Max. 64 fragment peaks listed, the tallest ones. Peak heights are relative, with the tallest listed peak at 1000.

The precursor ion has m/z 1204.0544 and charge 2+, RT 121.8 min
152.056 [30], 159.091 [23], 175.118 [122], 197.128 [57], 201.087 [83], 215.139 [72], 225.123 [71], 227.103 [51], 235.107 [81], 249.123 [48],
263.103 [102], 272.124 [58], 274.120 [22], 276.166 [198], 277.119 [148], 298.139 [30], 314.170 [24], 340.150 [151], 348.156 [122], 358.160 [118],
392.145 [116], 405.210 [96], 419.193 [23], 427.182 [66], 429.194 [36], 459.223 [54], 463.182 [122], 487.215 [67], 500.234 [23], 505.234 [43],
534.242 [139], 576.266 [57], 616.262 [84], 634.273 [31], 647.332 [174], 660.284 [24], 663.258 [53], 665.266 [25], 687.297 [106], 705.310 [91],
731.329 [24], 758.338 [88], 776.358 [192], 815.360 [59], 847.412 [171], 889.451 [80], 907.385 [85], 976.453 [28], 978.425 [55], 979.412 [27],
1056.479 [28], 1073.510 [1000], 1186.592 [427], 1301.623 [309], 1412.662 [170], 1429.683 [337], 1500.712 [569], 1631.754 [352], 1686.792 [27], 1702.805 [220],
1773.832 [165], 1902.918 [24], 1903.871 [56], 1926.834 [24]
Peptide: ELDFEAAMAQDLPEAEIEETR
ID confidence: 99%
Also possible: none found
Modifications: none
Molecular formula: C102H159N25O40S
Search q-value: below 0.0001
Source protein: RRN7-type domain-containing protein (SPO2990, Q5LP60)
Species: Ruegeria pomeroyi
Residues whose order the peaks leave open: E1-D3
Identified fragments:
y9	1073.510
y13	1500.712
y10	1186.592
b15	1631.754
y12	1429.683
y11	1301.623
y15	1702.805
y2	276.166
b7	776.358
y5	647.332
y7	847.412
y12-17	1412.662
y16	1773.832
b3-18	340.150
FE internal	277.119
y4	534.242
FEA internal	348.156
DFEA internal	463.182
y1	175.118
b3	358.160
DFE internal	392.145
b6-18	687.297
DF internal	263.103
y3	405.210
b6	705.310
b7-18	758.338
b8	907.385
b5-18	616.262
EA internal	201.087
DF-28 internal	235.107
a2	215.139
b2-18	225.123
b4-18	487.215
PEAE internal	427.182
EAA internal	272.124
b9	978.425
PE internal	227.103
FE-28 internal	249.123
b4	505.234
b5	634.273
PEA internal	298.139
y8	976.453
y9-17	1056.479
AEI internal	314.170
FEAA internal	419.193
AAM internal	274.120

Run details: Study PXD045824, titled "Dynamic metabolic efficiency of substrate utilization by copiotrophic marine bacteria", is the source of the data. Species listed for the study: Alteromonas macleodii and Ruegeria pomeroyi DSS-3. Recorded for this sample: strain: DSS-3; material: cells; medium: glucose + acetate. Protease: trypsin. Recorded on Orbitrap Fusion.